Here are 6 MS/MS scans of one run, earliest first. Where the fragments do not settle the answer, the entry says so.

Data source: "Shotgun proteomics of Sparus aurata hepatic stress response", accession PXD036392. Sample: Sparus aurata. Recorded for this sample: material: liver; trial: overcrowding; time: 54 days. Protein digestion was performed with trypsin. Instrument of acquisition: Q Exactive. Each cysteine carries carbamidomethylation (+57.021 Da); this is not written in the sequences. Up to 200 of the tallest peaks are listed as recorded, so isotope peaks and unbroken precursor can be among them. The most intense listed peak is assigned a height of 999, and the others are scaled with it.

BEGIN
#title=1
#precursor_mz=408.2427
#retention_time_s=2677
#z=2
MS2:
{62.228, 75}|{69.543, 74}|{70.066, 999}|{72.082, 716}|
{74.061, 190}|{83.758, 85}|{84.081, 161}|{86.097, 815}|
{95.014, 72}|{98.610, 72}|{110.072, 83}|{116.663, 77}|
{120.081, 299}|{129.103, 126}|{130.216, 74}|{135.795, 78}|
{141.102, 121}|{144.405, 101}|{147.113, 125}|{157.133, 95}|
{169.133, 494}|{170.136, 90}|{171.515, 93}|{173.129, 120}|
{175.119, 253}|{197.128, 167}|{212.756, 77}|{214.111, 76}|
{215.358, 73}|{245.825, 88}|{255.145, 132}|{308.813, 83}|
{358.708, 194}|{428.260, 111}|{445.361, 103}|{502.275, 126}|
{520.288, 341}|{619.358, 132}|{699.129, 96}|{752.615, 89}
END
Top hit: VPVFTPR
Reliability: probable, 95%
Calculated mass: 814.4701 Da | Mass error: +0.9 ppm | Intensity explained: 56% | From protein: E1 ubiquitin-activating enzyme (uba1, A0A671UQN0) | Organism: Sparus aurata
Peak identities: imm P = 70.066, imm V = 72.082, imm T = 74.061, imm F = 120.081, a2 = 169.133, a2 isotope = 170.136, y1 = 175.119, b2 = 197.128, y2-17 = 255.145, y6^2+ = 358.708, y4-18 = 502.275, y4 = 520.288, y5 = 619.358

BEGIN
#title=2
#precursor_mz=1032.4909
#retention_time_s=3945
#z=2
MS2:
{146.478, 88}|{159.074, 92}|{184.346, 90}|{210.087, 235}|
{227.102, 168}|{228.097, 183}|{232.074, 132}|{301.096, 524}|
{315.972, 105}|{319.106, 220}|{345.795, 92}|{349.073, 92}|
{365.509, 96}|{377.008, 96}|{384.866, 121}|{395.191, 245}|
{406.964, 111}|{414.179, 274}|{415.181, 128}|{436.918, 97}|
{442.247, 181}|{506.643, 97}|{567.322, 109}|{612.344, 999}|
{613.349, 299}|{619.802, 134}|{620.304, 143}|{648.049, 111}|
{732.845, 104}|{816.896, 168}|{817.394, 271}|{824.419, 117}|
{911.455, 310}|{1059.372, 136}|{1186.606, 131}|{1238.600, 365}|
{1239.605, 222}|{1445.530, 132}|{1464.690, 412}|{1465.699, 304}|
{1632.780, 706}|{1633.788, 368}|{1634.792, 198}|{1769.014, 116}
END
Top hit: ACSIPAPEPTESPDPSVGPR
Reliability: probable, 90%
Calculated mass: 2062.9630 Da | Mass error: +2.1 ppm | Intensity explained: 73% | From protein: WD repeat-containing protein 44 (WDR44, A0A671YKR7) | Organism: Sparus aurata
Peak identities: internal-PE = 227.102, b2 = 232.074, b3-18 = 301.096, b3 = 319.106, internal-PAPE = 395.191, b4-18 = 414.179, internal-PTES = 415.181, y6 = 612.344, y6 isotope = 613.349, y12^2+ = 619.802, y12^2+ isotope = 620.304, y14^2+ = 732.845, y16^2+ = 816.896, y16^2+ isotope = 817.394, y8 = 824.419, y9 = 911.455, y12 = 1238.600, y12 isotope = 1239.605, y14 = 1464.690, y14 isotope = 1465.699, y16 = 1632.780, y16 isotope = 1633.788, y16 2nd isotope = 1634.792

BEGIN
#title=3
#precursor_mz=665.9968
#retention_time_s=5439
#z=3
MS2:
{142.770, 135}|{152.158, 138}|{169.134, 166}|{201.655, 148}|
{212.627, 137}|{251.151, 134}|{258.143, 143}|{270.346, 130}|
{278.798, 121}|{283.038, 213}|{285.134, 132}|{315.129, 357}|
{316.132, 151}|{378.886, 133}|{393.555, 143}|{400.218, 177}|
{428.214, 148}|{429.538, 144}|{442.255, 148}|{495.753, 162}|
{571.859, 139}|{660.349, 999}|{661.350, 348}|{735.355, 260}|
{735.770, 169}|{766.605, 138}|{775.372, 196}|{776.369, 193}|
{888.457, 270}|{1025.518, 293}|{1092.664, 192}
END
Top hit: AGADIVGINCHLDPMTGVR
Reliability: probable, 90%
Calculated mass: 1994.9666 Da | Mass error: +1.0 ppm | Intensity explained: 58%
Peak identities: internal-HL = 251.151, internal-TGV = 258.143, b4 = 315.129, b4 isotope = 316.132, a5 = 400.218, b5 = 428.214, y6 = 660.349, y6 isotope = 661.350, y13^2+ = 735.355, y7 = 775.372, y7 isotope = 776.369, y8 = 888.457, y9 = 1025.518

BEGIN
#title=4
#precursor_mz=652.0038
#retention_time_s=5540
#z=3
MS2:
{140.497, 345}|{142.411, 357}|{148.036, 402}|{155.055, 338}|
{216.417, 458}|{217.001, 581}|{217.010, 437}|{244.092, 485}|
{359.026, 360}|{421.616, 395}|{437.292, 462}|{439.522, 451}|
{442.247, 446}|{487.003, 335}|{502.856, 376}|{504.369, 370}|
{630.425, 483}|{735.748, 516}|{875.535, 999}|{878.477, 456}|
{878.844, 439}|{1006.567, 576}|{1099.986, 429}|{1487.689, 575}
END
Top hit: GGEM[Oxidation]IETLTMGSTTLIRK
Reliability: uncertain, 55%
Other possibilities: GGEMIETLTM[Oxidation]GSTTLIRK (outside chance, 5%)
The site of the modification is ambiguous.
Peak identities, taking the likeliest candidate: b3 = 244.092, y5 = 630.425, y8 = 875.535, y9 = 1006.567

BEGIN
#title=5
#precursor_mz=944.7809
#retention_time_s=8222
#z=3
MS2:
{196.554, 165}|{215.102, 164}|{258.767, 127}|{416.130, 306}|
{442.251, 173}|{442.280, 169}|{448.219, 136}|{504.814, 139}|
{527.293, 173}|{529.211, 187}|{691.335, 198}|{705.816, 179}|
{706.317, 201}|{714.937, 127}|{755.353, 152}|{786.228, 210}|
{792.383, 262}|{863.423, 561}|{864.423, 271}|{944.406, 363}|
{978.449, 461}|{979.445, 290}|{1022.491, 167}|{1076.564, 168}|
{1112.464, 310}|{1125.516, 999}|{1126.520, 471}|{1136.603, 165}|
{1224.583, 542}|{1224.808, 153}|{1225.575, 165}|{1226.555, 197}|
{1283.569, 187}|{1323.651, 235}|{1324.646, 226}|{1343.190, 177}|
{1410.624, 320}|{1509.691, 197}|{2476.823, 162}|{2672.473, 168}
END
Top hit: DVSDYFNRDLGQVVVFDATNTTAER
Reliability: probable, 90%
Calculated mass: 2831.3362 Da | Mass error: -5.4 ppm | Intensity explained: 62%
Peak identities: b2 = 215.102, y6 = 691.335, b12^2+ = 705.816, b12^2+ isotope = 706.317, b13^2+ = 755.353, y7 = 792.383, y8 = 863.423, y8 isotope = 864.423, y9 = 978.449, y9 isotope = 979.445, b9 = 1112.464, y10 = 1125.516, y10 isotope = 1126.520, y11 = 1224.583, y11 isotope = 1225.575, y12 = 1323.651, y12 isotope = 1324.646, b12 = 1410.624, b13 = 1509.691

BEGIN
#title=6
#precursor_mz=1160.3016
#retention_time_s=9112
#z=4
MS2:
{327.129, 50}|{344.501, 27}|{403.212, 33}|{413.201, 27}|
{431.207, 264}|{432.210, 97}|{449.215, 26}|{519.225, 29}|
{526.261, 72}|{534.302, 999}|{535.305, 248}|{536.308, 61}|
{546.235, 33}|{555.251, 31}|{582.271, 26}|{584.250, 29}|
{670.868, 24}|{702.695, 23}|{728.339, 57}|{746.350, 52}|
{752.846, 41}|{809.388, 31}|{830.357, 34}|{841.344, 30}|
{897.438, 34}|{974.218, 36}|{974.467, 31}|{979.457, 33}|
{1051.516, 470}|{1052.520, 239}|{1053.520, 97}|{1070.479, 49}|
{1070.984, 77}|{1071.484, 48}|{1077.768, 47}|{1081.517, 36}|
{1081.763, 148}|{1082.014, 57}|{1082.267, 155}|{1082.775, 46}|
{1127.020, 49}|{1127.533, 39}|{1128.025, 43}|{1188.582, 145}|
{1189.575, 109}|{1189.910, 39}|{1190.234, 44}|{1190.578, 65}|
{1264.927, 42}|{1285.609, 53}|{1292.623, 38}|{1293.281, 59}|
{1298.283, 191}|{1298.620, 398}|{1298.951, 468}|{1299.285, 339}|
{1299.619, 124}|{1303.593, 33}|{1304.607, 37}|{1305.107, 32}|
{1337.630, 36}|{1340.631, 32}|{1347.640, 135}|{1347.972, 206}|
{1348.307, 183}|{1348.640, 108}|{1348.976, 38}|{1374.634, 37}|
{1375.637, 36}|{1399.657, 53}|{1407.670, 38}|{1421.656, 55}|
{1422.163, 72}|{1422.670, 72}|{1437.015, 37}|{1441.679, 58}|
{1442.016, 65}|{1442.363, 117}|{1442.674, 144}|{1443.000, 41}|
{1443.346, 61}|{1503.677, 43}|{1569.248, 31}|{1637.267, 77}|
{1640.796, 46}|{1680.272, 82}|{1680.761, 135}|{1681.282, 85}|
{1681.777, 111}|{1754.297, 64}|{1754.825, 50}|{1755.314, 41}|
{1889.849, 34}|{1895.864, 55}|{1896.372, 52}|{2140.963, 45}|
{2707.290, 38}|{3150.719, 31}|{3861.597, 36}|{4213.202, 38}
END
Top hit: DTVPWFPNDIQDLDRFANQILSYGSELEADHPGFTDPVYR
Reliability: probable, 90%
Calculated mass: 4637.1775 Da | Mass error: -0.1 ppm | Intensity explained: 62% | From protein: Phenylalanine-4-hydroxylase (PAH, A0A671WTF0) | Organism: Sparus aurata
Peak identities: internal-PND = 327.129, b4 = 413.201, internal-PWF = 431.207, internal-PWF isotope = 432.210, y9^2+ = 526.261, y4 = 534.302, y4 isotope = 535.305, y4 2nd isotope = 536.308, b6-18 = 728.339, b6 = 746.350, y7 = 897.438, y9 = 1051.516, y9 isotope = 1052.520, y9 2nd isotope = 1053.520, y19^2+ = 1070.479, y19^2+ isotope = 1070.984, y19^2+ 2nd isotope = 1071.484, y37^4+ = 1081.517, y37^4+ isotope = 1081.763, y37^4+ 2nd isotope = 1082.014, y37^4+ 3rd isotope = 1082.267, y20^2+ = 1127.020, y10 = 1188.582, y10 isotope = 1189.575, y10 2nd isotope = 1190.578, y34^3+ = 1298.283, y34^3+ isotope = 1298.620, y34^3+ 2nd isotope = 1298.951, y34^3+ 3rd isotope = 1299.285, y11 = 1303.593, y23^2+ = 1304.607, y23^2+ isotope = 1305.107, y12 = 1374.634, y12 isotope = 1375.637, y37^3+ = 1441.679, y37^3+ isotope = 1442.016, y37^3+ 2nd isotope = 1442.363, y13 = 1503.677, y17 = 1889.849